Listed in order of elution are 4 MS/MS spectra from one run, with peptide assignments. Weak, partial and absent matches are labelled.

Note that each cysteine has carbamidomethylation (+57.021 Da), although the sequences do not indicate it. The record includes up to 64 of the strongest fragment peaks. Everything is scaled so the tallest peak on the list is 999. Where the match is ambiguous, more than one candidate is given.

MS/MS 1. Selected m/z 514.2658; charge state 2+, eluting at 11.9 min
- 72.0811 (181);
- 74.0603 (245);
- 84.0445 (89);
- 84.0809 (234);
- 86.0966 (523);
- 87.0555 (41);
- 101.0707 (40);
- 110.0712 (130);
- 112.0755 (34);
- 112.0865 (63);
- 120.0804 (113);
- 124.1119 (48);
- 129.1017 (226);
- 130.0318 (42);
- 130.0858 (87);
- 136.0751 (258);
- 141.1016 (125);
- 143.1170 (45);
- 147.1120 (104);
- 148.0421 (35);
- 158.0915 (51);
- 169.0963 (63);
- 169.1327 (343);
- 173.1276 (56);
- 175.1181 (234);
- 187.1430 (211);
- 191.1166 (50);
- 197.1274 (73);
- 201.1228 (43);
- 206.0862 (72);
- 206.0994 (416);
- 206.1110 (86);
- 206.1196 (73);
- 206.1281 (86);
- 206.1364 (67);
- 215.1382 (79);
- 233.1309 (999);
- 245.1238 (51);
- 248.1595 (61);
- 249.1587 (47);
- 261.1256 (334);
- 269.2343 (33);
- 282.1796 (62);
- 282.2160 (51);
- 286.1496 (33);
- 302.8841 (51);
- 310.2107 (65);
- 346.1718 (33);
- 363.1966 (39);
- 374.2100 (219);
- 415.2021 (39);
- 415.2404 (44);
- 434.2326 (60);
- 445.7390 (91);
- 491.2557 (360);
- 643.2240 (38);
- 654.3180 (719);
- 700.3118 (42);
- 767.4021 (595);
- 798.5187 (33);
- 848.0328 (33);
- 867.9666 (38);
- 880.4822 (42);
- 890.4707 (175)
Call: M[Oxidation]IIEEAKR and a sodium ion in place of a proton (+21.982 Da), position not fixed by the fragments
Reliability: 90%
Fragment matches: 175.12 [y1 +R]; 654.32 [y5]; 767.40 [y6 +I]; 880.48 [y7 +I]; 261.13 [b2 +M[Oxidation]I]; 374.21 [b3 +I]; 158.09 [y1-NH3]; 197.13 [b2-CH4SO]; 310.21 [b3-CH4SO]; 233.13 [a2]; 84.04 [imm E-H2O]; 84.08 [imm K-NH3]; 86.10 [imm L/I]; 112.09 [imm R-NH3]

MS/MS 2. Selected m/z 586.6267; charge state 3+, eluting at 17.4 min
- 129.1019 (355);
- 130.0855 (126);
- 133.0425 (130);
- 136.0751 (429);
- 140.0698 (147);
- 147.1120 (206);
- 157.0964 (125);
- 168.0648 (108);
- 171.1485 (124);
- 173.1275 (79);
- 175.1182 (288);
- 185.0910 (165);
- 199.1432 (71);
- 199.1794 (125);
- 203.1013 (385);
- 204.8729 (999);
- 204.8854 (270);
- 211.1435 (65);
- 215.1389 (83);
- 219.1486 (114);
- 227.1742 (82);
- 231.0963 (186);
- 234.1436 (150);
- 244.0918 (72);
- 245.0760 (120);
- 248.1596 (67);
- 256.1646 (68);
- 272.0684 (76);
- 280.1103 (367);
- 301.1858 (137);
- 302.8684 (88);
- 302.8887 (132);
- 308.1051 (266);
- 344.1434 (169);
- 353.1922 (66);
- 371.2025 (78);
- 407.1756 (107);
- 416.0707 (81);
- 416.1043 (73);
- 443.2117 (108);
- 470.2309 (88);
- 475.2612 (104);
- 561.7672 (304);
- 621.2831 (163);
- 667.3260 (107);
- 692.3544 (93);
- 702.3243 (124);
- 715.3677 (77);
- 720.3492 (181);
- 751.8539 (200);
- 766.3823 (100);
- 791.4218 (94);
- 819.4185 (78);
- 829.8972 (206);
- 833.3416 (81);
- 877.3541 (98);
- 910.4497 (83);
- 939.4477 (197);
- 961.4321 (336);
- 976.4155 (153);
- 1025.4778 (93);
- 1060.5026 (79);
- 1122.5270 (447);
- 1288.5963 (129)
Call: VGVVDEVVPEDQVHSK and a sodium ion in place of a proton (+21.982 Da), position not fixed by the fragments
Reliability: 90%
Fragment matches: 147.11 [y1 +K]; 234.14 [y2 +S]; 371.20 [y3 +H]; 939.45 [y8]; 470.23 [y8++]; 702.32 [y12++]; 751.85 [y13++ +V]; 829.90 [y15++ +GV]; 157.10 [b2 +VG]; 256.16 [b3 +V]; 621.28 [b6 +VDE[Cation:Na]]; 720.35 [b7 +V]; 819.42 [b8 +V]; 1288.60 [b12]; 130.09 [y1-NH3]; 353.19 [y3-H2O]; 129.10 [a2]; 692.35 [a7]; 791.42 [a8]

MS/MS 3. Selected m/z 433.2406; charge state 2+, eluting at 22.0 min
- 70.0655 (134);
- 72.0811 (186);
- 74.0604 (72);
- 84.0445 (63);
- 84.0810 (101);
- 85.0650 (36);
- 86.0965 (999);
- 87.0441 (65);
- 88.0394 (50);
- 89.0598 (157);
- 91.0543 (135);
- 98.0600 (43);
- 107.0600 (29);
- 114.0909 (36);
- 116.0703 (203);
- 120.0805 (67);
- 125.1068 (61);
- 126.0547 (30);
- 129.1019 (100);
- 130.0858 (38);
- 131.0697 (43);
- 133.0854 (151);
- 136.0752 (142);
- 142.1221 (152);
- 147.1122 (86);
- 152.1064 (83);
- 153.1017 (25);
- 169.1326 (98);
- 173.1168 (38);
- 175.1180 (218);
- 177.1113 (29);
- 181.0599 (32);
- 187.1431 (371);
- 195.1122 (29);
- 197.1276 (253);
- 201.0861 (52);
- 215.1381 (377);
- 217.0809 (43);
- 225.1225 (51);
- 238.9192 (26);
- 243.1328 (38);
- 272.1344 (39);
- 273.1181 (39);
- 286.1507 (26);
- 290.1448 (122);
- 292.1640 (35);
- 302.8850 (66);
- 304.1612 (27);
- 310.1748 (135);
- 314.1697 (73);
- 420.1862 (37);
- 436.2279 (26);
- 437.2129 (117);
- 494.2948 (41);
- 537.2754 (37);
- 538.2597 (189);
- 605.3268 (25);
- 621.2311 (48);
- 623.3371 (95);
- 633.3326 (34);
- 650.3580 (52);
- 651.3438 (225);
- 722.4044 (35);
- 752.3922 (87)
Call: LTLTFN[Deamidated]R
Reliability: 99%
Fragment matches: 175.12 [y1 +R]; 290.14 [y2 +N[Deamidated]]; 437.21 [y3 +F]; 538.26 [y4 +T]; 651.34 [y5 +L]; 752.39 [y6 +T]; 215.14 [b2 +LT]; 272.13 [y2-H2O]; 273.12 [y2-NH3]; 420.19 [y3-NH3]; 633.33 [y5-H2O]; 197.13 [b2-H2O]; 187.14 [a2]; 74.06 [imm T]; 86.10 [imm L/I]; 120.08 [imm F]

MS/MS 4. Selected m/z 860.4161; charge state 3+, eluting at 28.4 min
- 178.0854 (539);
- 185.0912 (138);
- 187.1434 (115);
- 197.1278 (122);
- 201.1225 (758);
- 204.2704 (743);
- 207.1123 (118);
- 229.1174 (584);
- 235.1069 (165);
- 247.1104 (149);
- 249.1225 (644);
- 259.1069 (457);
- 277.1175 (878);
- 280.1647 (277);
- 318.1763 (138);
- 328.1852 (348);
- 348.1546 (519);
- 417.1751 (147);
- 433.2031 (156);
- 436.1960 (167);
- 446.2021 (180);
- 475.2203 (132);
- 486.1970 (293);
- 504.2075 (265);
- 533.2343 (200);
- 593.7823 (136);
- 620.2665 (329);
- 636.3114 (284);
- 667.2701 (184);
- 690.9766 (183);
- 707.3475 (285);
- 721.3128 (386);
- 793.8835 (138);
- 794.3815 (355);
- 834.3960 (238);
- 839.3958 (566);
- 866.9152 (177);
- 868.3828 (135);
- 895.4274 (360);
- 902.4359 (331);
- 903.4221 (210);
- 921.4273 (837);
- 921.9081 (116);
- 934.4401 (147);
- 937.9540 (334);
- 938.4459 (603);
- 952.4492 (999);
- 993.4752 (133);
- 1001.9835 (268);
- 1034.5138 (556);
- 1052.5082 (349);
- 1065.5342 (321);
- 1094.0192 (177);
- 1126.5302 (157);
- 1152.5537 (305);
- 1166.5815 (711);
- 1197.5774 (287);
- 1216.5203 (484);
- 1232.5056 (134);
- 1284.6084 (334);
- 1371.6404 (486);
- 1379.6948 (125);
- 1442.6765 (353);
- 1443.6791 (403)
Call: not identified

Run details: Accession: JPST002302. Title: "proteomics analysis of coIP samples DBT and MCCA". Sample from Mus musculus. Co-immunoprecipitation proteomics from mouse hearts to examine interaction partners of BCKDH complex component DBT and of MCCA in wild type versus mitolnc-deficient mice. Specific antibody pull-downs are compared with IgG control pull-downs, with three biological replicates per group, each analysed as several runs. Sample conditions: genotype: wild type; treatment: anti-MCCA antibody pull-down. Protease: trypsin. The fragmentation method was HCD, and the measurements were made on Q Exactive.